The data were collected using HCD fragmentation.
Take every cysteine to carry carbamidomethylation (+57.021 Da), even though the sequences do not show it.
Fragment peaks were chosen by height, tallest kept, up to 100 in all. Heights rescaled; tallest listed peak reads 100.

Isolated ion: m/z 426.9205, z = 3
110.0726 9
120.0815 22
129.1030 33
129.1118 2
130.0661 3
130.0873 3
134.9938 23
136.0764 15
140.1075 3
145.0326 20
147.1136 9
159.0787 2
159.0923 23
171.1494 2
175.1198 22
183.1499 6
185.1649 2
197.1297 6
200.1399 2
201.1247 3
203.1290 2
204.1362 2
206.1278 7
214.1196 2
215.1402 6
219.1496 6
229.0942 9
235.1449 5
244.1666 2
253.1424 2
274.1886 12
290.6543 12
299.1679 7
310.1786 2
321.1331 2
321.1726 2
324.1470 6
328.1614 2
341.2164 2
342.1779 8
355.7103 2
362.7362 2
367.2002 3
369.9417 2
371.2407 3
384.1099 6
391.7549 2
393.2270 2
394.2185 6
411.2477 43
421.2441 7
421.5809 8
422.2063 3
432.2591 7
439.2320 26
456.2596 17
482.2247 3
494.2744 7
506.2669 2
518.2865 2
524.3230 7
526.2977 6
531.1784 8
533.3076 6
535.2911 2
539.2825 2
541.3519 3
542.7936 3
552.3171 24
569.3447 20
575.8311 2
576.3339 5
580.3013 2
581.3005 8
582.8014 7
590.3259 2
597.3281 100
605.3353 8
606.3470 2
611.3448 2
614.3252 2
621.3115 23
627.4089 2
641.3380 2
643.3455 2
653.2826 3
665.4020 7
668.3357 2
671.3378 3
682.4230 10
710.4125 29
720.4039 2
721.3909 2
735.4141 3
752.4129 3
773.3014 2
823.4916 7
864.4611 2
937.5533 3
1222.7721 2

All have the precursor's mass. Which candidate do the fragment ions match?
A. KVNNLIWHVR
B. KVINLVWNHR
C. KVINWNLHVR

KVNNLIWHVR (A).

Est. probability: 99%
Interpreted peaks: 110.0726 H immonium, 159.0923 W immonium, 175.1198 y1, 206.1278 y3(2+), 214.1196 int VN, 229.0942 int NN, 274.1886 y2, 290.6543 y4-17(2+), 299.1679 y4(2+), 324.1470 int WH, 328.1614 int VNN, 342.1779 int NNL, 355.7103 y5(2+), 394.2185 y3-17, 411.2477 y3, 421.2441 parent-17(3+), 421.5809 parent-17(3+) iso1, 439.2320 b4-17, 456.2596 b4, 526.2977 y8(2+), 541.3519 a5, 552.3171 b5-17, 569.3447 b5, 575.8311 y9(2+), 580.3013 y4-17, 597.3281 y4, 665.4020 b6-17, 682.4230 b6, 710.4125 y5, 823.4916 y6